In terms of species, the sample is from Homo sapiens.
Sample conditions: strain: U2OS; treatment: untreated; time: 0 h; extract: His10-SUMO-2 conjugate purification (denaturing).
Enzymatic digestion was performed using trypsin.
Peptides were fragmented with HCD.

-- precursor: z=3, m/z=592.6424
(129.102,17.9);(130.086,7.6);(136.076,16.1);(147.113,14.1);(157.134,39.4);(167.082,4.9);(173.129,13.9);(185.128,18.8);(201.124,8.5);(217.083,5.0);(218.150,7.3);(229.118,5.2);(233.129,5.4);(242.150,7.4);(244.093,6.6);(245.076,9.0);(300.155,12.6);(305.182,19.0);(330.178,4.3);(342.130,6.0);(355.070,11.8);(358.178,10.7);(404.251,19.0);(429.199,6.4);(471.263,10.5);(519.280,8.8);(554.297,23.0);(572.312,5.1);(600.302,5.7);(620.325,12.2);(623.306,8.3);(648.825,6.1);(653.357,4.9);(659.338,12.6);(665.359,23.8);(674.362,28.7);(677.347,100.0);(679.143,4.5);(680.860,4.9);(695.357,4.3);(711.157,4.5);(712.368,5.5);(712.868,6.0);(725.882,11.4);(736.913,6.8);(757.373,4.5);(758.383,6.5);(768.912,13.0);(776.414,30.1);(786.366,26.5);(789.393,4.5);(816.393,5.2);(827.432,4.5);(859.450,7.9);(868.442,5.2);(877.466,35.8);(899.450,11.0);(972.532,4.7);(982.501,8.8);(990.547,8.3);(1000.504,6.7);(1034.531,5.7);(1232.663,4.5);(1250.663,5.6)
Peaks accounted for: 147.11: y1; 218.15: y2; 305.18: y3; 404.25: y4; 519.28: y5; 620.33: y6; 677.35: y7; 776.41: y8; 877.47: y9; 990.55: y10; 1250.66: y12; 674.36: y13^2; 185.13: b2; 300.16: b3; 429.20: b4; 623.31: b6; 786.37: b7; 899.45: b8; 1000.50: b9; 129.10: y1-18; 130.09: y1-17; 201.12: y2-17; 659.34: y7-18; 859.45: y9-18; 972.53: y10-18; 1232.66: y12-18; 665.36: y13-18^2; 157.13: a2; 217.08: TD internal; 229.12: LD internal; 245.08: DE internal; 342.13: DEP internal; 358.18: PPY internal; 471.26: PPYL internal; 572.31: PPYLT internal; 136.08: immonium Y
Peptide: ALDEPPYLTVGTDVSAK, 99%
Calculated monoisotopic mass: 1774.8989 Da
Matched intensity: 74%
Bonds covered: 15 of 16
Protein match: AT-rich interactive domain-containing protein 4B (ARID4B, Q4LE39)
Neutral mass: 1774.905 Da
Residues whose order the peaks leave open: A1-L2